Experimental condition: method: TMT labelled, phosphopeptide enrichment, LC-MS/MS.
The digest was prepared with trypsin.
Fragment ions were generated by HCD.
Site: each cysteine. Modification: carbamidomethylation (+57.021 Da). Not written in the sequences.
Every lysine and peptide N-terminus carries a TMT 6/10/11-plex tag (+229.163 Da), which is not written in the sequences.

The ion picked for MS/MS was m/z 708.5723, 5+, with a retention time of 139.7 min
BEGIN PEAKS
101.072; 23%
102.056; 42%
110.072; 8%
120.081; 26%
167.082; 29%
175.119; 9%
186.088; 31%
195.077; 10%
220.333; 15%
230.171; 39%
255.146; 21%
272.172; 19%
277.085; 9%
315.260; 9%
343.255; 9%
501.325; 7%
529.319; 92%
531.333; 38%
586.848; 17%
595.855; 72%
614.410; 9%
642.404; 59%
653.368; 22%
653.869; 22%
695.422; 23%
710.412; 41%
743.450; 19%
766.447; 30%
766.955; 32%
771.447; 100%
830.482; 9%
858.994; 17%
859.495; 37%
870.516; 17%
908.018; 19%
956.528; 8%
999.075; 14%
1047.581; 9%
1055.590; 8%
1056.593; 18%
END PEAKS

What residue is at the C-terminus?
The residue is arginine (R).

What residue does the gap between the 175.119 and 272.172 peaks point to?
gap=97.053; residue=proline (P); residue mass=97.053

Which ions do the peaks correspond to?
175.12  y1 +R
272.17  y2 +P
695.42  y6
531.33  y9(2+) +PIR
595.86  y10(2+) +E
653.37  y11(2+) +D
766.45  y13(2+) +II
830.48  y14(2+) +Q
858.99  y15(2+) +G
343.26  b1 +I
529.32  b3 +GE
642.40  b4 +L
771.45  b5 +E
870.52  b6 +V
1055.59  b8 +GQ
255.15  y2-17
586.85  y10-18(2+)
315.26  a1
501.33  a3
614.41  a4
743.45  a5
186.09  GQ internal
277.09  M[Oxidation]E internal
101.07  Q immonium
102.06  E immonium
230.17  intact tag
653.87  y11(2+)+i
766.96  y13(2+)+i

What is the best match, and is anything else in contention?
IGELEVGQM[Oxidation]ENIS[Phospho]PGQIIDEPIRPVNIPR, 0.99